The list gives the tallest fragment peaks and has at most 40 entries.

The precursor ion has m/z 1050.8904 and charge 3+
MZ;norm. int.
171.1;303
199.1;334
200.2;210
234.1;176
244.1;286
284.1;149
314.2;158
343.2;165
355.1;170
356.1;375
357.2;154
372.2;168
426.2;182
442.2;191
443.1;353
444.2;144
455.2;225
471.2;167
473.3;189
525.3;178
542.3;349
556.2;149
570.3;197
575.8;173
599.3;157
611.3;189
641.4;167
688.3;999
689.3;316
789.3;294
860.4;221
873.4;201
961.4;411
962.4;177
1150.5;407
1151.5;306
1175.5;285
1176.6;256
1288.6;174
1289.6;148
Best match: VVDQQAIDIAPFIDHSLLTITATPEEVSK (very likely)
PTMs: none
Precursor mass error: -0.1 ppm
Share of listed intensity explained: 61%
Cleavages seen: 13 of 28
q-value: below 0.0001
Organism: Trichodesmium erythraeum
Neutral mass: 3149.649 Da
Residues whose order the peaks leave open: I7-P11, F12-L17, T19-I20, P24-V27, S28-K29
Assigned peaks:
171.1 → a2+
199.1 → b2+
234.1 → y2+
314.2 → b3+
442.2 → b4+
542.3 → a5+ or y15+++
570.3 → b5+
575.8 → b11++
641.4 → b6+
688.3 → y6+
689.3 → y6+ iso1
789.3 → y7+
860.4 → y8+
961.4 → y9+
962.4 → y9+ iso1
1150.5 → b11+
1151.5 → b11+ iso1
1175.5 → y11+
1176.6 → y11+ iso1
1288.6 → y12+
1289.6 → y12+ iso1

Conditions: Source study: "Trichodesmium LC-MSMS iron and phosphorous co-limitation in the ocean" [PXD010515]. The analysed material came from Trichodesmium erythraeum IMS101. Digested with trypsin. Source instrument: Orbitrap Fusion. Low-resolution MS/MS; allow 0.5 m/z on fragment masses.